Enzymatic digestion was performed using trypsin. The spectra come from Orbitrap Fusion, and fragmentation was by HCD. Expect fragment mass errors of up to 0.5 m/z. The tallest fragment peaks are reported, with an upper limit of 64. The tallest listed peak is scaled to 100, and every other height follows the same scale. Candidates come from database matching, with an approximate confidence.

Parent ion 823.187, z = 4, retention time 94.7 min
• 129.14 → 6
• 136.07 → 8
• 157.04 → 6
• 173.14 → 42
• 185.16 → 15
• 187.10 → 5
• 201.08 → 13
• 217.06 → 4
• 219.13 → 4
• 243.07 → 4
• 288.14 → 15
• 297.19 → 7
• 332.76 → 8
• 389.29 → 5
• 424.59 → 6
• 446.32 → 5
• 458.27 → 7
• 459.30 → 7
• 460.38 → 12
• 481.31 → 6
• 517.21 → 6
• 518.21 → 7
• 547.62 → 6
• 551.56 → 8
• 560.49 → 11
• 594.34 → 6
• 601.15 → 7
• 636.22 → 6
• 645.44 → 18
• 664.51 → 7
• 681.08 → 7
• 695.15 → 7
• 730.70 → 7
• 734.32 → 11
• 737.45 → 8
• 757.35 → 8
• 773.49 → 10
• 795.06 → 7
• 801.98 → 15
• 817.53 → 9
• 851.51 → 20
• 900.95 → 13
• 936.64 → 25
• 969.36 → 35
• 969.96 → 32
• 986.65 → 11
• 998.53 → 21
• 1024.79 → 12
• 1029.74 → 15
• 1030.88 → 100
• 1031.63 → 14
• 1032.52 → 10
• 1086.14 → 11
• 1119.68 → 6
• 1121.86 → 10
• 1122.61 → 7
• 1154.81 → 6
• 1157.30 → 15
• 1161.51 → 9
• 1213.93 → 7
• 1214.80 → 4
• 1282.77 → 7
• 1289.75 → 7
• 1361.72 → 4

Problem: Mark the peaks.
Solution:
  288.14 y2
  518.21 y4
  734.32 y6
  1161.51 y10
  1289.75 y11
  645.44 y11²⁺
  737.45 y13²⁺
  801.98 y14²⁺
  851.51 y15²⁺
  900.95 y16²⁺
  601.15 y16³⁺
  936.64 y17²⁺
  1029.74 y19²⁺
  1086.14 y20²⁺
  1121.86 y21²⁺
  1157.30 y22²⁺
  969.36 y28³⁺
  998.53 y29³⁺
  1030.88 y30³⁺
  201.08 b2
  1119.68 b12
  560.49 b12²⁺
  795.06 b17²⁺
  157.04 y1-H2O
  173.14 a2

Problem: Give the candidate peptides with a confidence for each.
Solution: SLPSPSSAHLAALSVAVVELAKEQGITDDDLR
Posterior probability: 0.99
Next best: none in contention